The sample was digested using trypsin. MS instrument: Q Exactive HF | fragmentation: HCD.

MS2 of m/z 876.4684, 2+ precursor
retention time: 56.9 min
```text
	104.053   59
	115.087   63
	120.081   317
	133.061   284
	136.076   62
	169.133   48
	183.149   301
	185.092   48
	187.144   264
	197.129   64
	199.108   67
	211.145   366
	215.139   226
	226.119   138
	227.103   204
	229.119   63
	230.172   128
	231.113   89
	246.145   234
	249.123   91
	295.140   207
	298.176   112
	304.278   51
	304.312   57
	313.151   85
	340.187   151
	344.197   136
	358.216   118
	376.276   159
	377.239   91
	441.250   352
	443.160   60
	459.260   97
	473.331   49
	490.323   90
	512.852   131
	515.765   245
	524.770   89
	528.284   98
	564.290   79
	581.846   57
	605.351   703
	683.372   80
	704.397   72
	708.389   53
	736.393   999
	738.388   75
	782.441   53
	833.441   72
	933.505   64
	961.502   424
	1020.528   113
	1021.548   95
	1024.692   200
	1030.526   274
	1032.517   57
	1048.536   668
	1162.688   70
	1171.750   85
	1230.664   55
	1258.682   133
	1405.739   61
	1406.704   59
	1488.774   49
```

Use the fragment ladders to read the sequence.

The precursor appears at m/z 876.4684 with charge 2+; its neutral mass is 1750.922 Da.

y-ion ladder, read starting at the C-terminus, from H2O plus a proton (19.018):
y1 133.061: +114.043 = N
y2 246.145: +113.084 = L/I
y? 704.397: +458.252 = a gap, left open
Gap from the last y ion to MH+: 1047.53 = a gap, left open

The b ions, taken from the N-terminus, build up from a proton (1.007):
b1 377.239: +376.232 = F with the terminal +229.16
b2 490.323: +113.084 = L/I
b3 605.351: +115.028 = D
b4 736.393: +131.042 = M
b5 833.441: +97.048 = P
b6 961.502: +128.061 = Q
b7 1048.536: +87.034 = S
b9 1258.682: +210.146 = a gap, perhaps L/I + P
b10 1405.739: +147.057 = F
Spacing between the final b ion and MH+ minus water: 328.18 = a gap, left open

Between the cleavages of b 1405.739 and y 246.145, by the precursor mass: 101.05 = T

What the steps support is [TMT6plex]-FLDMPQS[gap 210.146]FTLN; they leave the rest open. I and L are not distinguished.

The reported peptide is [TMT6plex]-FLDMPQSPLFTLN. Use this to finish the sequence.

210.146: PL, 210.137 by calculation
Whole peptide: calculated 1750.917 Da, measured 1750.922.

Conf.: 99%
Fragment matches:
104.053,M immonium
120.081,F immonium
133.061,y1
183.149,PL-CO internal
185.092,SP internal
187.144,TL-CO internal
197.129,TL-H2O internal
211.145,PL internal
215.139,TL internal
226.119,PQ internal
229.119,y2-NH3
230.172,cleaved tag
231.113,FT-H2O internal
246.145,y2
249.123,FT internal
295.140,PQS-H2O internal
298.176,SPL internal
313.151,PQS internal
358.216,PLF internal
377.239,b1
459.260,PLFT internal
490.323,b2
605.351,b3
704.397,y6
736.393,b4
833.441,b5
933.505,a6
961.502,b6
1030.526,b7-H2O
1048.536,b7
1258.682,b9
1405.739,b10
1488.774,b11-H2O